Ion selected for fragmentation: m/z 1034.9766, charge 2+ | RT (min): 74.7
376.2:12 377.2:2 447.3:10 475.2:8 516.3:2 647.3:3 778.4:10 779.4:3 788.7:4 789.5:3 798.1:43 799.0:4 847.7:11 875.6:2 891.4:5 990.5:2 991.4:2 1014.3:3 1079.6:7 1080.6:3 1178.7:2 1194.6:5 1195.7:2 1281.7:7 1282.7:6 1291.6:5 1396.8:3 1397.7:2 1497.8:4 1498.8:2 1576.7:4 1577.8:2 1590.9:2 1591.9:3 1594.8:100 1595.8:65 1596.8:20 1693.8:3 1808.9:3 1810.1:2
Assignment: FIDVPTDSDGMIMEELEK
Match confidence: near certain, 99%
Could also be: none
Precursor error: +0.3 ppm
Backbone bonds with an ion: 11 of 17
Observed mass: 2067.939 Da
Stretches of unproven order: F1-I2, G10-M11, E14-K18
Fragment ions: 647.3 is y(5) | 778.4 is y(6) +M | 891.4 is y(7) +I | 1079.6 is y(9) +GM | 1194.6 is y(10) +D | 1281.7 is y(11) +S | 1396.8 is y(12) +D | 1497.8 is y(13) +T | 1594.8 is y(14) +P | 798.1 is y(14)^2+ | 1693.8 is y(15) +V | 1808.9 is y(16) +D | 376.2 is b(3) +FID | 475.2 is b(4) +V | 875.6 is b(8) | 990.5 is b(9) +D | 1178.7 is b(11) +GM | 1291.6 is b(12) +I | 1576.7 is y(14)-H2O | 447.3 is a(4) | 847.7 is y(15)^2+ or a(8) | 377.2 is b(3) isotope | 779.4 is y(6) isotope | 1080.6 is y(9) isotope | 1195.7 is y(10) isotope | 1282.7 is y(11) isotope | 1397.7 is y(12) isotope | 1498.8 is y(13) isotope | 1595.8 is y(14) isotope

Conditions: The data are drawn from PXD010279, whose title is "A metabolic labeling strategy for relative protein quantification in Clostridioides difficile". The sample was prepared from Clostridioides difficile 630. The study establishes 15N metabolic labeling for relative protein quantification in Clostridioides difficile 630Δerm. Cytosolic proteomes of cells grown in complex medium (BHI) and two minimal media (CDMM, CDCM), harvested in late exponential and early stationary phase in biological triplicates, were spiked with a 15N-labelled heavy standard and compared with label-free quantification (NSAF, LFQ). Conditions of this sample: strain: 630Δerm; material: cells; extract: cytosolic protein fraction; medium: brain heart infusion (BHI) complex medium; time: late exponential phase; internal standard: 15N-labelled cells grown on 15N-CDCM. Proteolysis: trypsin. Instrument: LTQ Orbitrap Velos (fragmentation by CID). Fragment masses are of low resolution, good to about 0.5 m/z.